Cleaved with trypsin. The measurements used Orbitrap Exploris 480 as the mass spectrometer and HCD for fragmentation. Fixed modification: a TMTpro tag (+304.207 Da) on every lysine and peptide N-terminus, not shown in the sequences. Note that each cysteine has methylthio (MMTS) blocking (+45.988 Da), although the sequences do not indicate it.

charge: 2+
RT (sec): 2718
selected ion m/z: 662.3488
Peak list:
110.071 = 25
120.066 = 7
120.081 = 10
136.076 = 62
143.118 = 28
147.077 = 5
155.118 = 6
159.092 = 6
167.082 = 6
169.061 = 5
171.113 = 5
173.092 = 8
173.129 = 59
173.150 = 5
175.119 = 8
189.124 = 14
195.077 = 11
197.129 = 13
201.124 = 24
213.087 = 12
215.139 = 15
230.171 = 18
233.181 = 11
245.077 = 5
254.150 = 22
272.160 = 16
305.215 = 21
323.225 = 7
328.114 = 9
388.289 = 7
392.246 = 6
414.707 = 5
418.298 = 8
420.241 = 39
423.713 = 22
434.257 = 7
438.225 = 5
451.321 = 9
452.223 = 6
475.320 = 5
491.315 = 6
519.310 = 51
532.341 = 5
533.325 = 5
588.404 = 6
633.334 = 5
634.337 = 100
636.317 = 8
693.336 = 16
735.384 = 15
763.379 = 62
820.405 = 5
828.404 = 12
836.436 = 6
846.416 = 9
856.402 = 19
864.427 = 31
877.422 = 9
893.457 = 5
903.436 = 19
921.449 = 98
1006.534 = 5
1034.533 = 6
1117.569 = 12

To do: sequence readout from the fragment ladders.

The 2+ precursor ion, m/z 662.3488, has neutral mass 1322.683 Da.

From the N-terminus, the b series, with one proton (1.007) as its origin:
b1 420.241: +419.234 = D with the terminal +304.21
b2 519.310: +99.069 = V
b3 634.337: +115.027 = D
b4 763.379: +129.042 = E
b5 864.427: +101.048 = T
b6 921.449: +57.022 = G
b7 1034.533: +113.084 = L/I
From: last b ion; to: whole peptide (MH+ - H2O); difference: 271.15 = tentatively D + R, order unknown

What the steps support is DVDETGL<gap 271.15>; they leave the rest open. Any L could be I.

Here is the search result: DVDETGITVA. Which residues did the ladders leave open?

Gap 271.15 -> TVA (271.153)
Peptide mass: 1322.689 Da (calculated).

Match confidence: secure
What each peak is: 189.124 (y2) | 420.241 (b1) | 519.310 (b2) | 634.337 (b3) | 763.379 (b4) | 864.427 (b5) | 921.449 (b6) | 1034.533 (b7) | 171.113 (y2-H2O) | 272.160 (y3-H2O) | 846.416 (b5-H2O) | 903.436 (b6-H2O) | 1117.569 (b8-H2O) | 392.246 (a1) | 491.315 (a2) | 735.384 (a4) | 836.436 (a5) | 893.457 (a6) | 1006.534 (a7) | 173.129 (int TV-CO) | 197.129 (int IT-H2O) | 201.124 (int TV) | 215.139 (int IT) | 245.077 (int DE) | 305.215 (whole tag)